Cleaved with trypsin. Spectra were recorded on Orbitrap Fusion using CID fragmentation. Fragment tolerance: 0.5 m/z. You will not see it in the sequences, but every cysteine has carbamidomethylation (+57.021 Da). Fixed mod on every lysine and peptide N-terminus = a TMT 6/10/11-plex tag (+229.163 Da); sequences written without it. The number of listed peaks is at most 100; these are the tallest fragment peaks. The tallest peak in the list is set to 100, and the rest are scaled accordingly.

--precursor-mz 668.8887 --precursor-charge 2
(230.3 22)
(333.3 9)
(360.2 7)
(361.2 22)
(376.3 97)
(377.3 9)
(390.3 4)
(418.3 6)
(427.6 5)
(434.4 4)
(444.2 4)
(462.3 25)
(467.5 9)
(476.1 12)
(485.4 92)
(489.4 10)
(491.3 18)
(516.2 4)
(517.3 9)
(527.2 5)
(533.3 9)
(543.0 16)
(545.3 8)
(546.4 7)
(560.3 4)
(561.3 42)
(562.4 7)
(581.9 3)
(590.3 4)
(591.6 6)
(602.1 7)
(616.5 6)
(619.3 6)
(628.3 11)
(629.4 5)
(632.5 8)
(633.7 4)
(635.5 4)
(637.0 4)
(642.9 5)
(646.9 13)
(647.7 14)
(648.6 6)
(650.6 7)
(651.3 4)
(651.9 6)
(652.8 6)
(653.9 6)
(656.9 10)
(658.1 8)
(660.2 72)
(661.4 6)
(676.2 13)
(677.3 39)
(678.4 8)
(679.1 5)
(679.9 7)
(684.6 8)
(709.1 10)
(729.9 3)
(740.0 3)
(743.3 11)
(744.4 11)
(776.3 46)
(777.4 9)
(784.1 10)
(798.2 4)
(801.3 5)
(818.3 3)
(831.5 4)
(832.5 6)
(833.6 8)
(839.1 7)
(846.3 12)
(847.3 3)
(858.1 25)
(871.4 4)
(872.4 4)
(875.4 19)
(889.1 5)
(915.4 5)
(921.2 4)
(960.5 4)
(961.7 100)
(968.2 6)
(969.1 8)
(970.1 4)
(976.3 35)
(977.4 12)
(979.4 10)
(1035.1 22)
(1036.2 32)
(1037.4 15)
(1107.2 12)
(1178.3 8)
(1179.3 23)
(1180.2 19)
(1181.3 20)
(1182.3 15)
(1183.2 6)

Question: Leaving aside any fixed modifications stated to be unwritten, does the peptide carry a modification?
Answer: Negative.

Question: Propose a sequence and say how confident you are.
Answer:
- MTVVWDK (very strong)

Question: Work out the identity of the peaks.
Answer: 376.3 [y1]; 491.3 [y2]; 677.3 [y3]; 776.3 [y4]; 875.4 [y5]; 976.3 [y6]; 361.2 [b1]; 462.3 [b2]; 561.3 [b3]; 846.3 [b5]; 961.7 [b6]; 444.2 [b2-H2O]; 333.3 [a1]; 434.4 [a2]; 533.3 [a3]; 660.2 [precursor-H2O(2+)]; 377.3 [y1 M+1]; 562.4 [b3 M+1]; 678.4 [y3 M+1]; 777.4 [y4 M+1]; 847.3 [b5 M+1]; 977.4 [y6 M+1]

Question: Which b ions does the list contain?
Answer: b1, b2, b3, b5 and b6.